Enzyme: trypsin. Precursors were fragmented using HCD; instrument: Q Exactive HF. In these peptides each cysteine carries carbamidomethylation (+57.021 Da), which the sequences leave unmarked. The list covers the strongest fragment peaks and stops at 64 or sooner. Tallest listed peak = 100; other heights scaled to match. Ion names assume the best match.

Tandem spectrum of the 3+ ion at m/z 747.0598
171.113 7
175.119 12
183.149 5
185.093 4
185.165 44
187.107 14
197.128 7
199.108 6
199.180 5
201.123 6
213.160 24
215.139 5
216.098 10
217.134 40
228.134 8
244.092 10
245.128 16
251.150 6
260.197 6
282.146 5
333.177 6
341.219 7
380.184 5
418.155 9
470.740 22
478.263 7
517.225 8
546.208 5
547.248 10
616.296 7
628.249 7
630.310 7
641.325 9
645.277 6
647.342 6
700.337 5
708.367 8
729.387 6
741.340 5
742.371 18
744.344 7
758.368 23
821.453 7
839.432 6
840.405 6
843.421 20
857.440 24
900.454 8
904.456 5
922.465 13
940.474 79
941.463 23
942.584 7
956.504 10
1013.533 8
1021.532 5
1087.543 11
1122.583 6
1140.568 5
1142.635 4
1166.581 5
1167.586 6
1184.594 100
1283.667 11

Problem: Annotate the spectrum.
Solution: 175.119 (y1), 478.263 (y4), 641.325 (y5), 742.371 (y6), 843.421 (y7), 940.474 (y8), 470.740 (y8++), 1087.543 (y9), 1184.594 (y10), 1283.667 (y11), 213.160 (b2), 341.219 (b3), 630.310 (b6), 758.368 (b7), 857.440 (b8), 956.504 (b9), 922.465 (y8-H2O), 1166.581 (y10-H2O), 941.463 (y17-NH3++), 741.340 (b7-NH3), 839.432 (b8-H2O), 840.405 (b8-NH3), 185.165 (a2), 171.113 (int. PT-CO), 197.128 (int. VP), 199.108 (int. PT), 216.098 (int. QS), 217.134 (int. PF-CO), 228.134 (int. VQ), 244.092 (int. DQ), 245.128 (int. PF), 418.155 (int. QSSD), 1167.586 (y10-H2O isotope)

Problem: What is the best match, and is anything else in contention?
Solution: LVQSSDQVVVPFPTTYTTTR (99%)